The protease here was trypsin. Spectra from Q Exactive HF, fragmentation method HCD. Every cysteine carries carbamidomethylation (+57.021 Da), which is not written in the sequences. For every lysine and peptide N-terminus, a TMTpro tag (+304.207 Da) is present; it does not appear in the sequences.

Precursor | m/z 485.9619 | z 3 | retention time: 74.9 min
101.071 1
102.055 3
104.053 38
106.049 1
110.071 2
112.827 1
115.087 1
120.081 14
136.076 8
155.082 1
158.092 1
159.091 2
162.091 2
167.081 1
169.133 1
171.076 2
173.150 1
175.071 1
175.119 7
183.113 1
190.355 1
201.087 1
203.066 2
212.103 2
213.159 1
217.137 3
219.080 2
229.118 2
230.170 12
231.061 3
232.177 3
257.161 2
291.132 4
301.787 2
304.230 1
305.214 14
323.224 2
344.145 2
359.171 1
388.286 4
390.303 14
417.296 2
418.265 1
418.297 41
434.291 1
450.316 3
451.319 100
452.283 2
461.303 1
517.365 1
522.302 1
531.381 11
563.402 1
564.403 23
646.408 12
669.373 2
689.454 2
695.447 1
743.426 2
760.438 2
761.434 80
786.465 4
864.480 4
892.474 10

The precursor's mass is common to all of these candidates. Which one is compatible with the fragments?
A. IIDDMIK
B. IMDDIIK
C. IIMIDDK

IIDDMIK, listed as A.

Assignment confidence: 98%
Ion assignments: M immonium at 104.053; int(DD-CO) at 203.066; int(ID) at 229.118; int(DD) at 231.061; intact tag at 305.214; int(IDD) at 344.145; a1 at 390.303; b1 at 418.297; y1-NH3 at 434.291; y1 at 451.319; b2 at 531.381; y2 at 564.403; b3 at 646.408; y3 at 695.447; b4-H2O at 743.426; b4 at 761.434; a5 at 864.480; b5 at 892.474